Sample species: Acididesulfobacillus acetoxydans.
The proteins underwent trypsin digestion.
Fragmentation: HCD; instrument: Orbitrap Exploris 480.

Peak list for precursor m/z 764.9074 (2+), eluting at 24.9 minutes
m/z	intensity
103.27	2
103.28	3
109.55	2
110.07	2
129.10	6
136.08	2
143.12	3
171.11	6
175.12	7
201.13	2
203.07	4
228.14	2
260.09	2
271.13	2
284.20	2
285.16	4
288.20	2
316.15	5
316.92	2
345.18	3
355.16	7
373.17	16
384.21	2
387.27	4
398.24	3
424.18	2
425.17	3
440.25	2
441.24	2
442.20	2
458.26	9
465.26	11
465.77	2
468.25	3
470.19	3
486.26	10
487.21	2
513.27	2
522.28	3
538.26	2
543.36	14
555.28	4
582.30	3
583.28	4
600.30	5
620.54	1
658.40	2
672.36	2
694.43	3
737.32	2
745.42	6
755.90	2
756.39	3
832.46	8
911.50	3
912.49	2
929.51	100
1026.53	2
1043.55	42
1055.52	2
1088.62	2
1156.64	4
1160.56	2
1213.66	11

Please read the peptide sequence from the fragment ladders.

The precursor, m/z 764.9074 with charge state 2+, has neutral mass 1527.800 Da.

y ladder from the C-terminus, baseline water + proton = 19.018:
y1 175.12: +156.10 = R
y2 288.20: +113.08 = L/I
y3 387.27: +99.07 = V
y? 543.36: +156.09 = possibly R, or G + V (order not shown)
y? 745.42: +202.06 = possibly A + M, or C + V, or D + S (order not shown)
y? 832.46: +87.04 = S
y? 929.51: +97.05 = P
y? 1043.55: +114.04 = N
y? 1156.64: +113.09 = L/I
y? 1213.66: +57.02 = G
Taking the last y ion from MH+ leaves 315.15 = an unassigned stretch

b series read N-terminus first; origin at a proton (1.007):
b2 203.07: +202.06 = possibly A + M, or C + V, or D + S (order not shown)
b3 316.15: +113.08 = L/I
b4 373.17: +57.02 = G
b5 486.26: +113.09 = L/I
b6 600.30: +114.04 = N

Reading, N- to C-terminus: <202.06>LGLNPS<202.06><156.09>VLR (unresolved stretches are given as masses). Read L as L or I.

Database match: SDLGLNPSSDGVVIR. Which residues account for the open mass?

202.06: SD, 202.059 by calculation
202.06: SD, 202.059 by calculation
156.09: GV, 156.090 by calculation
Calculated mass 1527.789 Da; observed 1527.800 Da.

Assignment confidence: very high
Matched peaks: {"y1+": 175.12, "y2+": 288.20, "y3+": 387.27, "y5+": 543.36, "y7+": 745.42, "y8+": 832.46, "y9+": 929.51, "y9++": 465.26, "y10+": 1043.55, "y10++": 522.28, "y11+": 1156.64, "y12+": 1213.66, "b2+": 203.07, "b3+": 316.15, "b4+": 373.17, "b5+": 486.26, "b6+": 600.30, "y9-H2O+": 911.50, "y9-NH3+": 912.49, "y10-NH3+": 1026.53, "y10-H2O++": 513.27, "b4-H2O+": 355.16, "b5-H2O+": 468.25, "b6-H2O+": 582.30, "b6-NH3+": 583.28, "a4+": 345.18, "a5+": 458.26, "precursor-H2O++": 755.90, "precursor-NH3++": 756.39, "int. LG-CO": 143.12, "int. LG": 171.11, "int. SDG": 260.09, "int. LGL": 284.20, "int. GLN": 285.16, "int. LGLN": 398.24}